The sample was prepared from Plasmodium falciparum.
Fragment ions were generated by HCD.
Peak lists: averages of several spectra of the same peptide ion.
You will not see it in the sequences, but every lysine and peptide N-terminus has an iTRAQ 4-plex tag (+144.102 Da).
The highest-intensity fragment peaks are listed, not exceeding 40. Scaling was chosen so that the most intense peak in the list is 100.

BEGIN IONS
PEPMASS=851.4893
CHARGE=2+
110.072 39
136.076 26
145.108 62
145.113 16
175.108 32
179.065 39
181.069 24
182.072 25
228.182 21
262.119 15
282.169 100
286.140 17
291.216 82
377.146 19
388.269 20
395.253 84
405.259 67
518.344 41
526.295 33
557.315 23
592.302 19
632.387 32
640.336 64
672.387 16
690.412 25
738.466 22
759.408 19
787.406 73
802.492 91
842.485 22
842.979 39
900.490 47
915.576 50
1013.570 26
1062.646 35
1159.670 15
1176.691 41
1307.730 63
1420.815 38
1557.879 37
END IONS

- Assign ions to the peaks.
  immonium H	110.072
tag ion	145.108
int(NF)	262.119
b1	282.169
y1	291.216
b2	395.253
y2	405.259
y3	518.344
b3	526.295
y4	632.387
b4	640.336
y5-NH3	672.387
a5	759.408
b5	787.406
y6	802.492
parent-H2O²⁺	842.485
parent-NH3²⁺	842.979
b6	900.490
y7	915.576
b7	1013.570
y8	1062.646
y9-NH3	1159.670
y9	1176.691
y10	1307.730
y11	1420.815

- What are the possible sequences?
  HIMNFLLGNLNK
Certainty: confident, 99%
Other possibilities: -